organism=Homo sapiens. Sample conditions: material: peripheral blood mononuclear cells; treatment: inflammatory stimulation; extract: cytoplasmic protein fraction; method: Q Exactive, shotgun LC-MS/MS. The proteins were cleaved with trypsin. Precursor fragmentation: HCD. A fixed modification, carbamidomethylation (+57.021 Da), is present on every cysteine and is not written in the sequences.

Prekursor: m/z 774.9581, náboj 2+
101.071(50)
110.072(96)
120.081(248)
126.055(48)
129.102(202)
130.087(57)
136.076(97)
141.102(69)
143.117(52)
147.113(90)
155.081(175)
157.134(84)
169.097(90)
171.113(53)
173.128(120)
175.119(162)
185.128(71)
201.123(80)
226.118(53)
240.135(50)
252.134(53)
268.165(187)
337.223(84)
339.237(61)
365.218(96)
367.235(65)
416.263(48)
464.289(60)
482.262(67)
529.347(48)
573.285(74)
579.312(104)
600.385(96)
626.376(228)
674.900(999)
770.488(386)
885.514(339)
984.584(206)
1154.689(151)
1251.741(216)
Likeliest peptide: SIPPGLVN[+0.9840]GLALQLR [99%]
Chemical formula: C70H121N19O20
Bonds covered: 10 of 14
Source protein: BH3-interacting domain death agonist (BID, P55957)
Protein positions: 100-114
Species: Homo sapiens
Order not shown by the fragments: S1-I2, G5-L6, G9-L10, Q13-L14
Explained peaks:
m/z 674.90: y(13)++
m/z 770.49: y(7)
m/z 885.51: y(8)
m/z 626.38: y(12)++
m/z 1251.74: y(12)
m/z 984.58: y(9)
m/z 268.17: PGL internal
m/z 155.08: PG internal
m/z 175.12: y(1)
m/z 1154.69: y(11)
m/z 173.13: a(2)
m/z 579.31: PPGLVN[+0.9840] internal
m/z 600.39: y(5)
m/z 365.22: IPPG internal
m/z 157.13: LA-CO internal
m/z 201.12: b(2)
m/z 185.13: LA internal
m/z 482.26: PGLVN[+0.9840] internal
m/z 367.24: PGLV internal
m/z 464.29: PPGLV internal
m/z 171.11: GL internal
m/z 252.13: PPG internal
m/z 143.12: GL-CO internal
m/z 101.07: immonium Q
m/z 529.35: y(4)
m/z 416.26: y(3)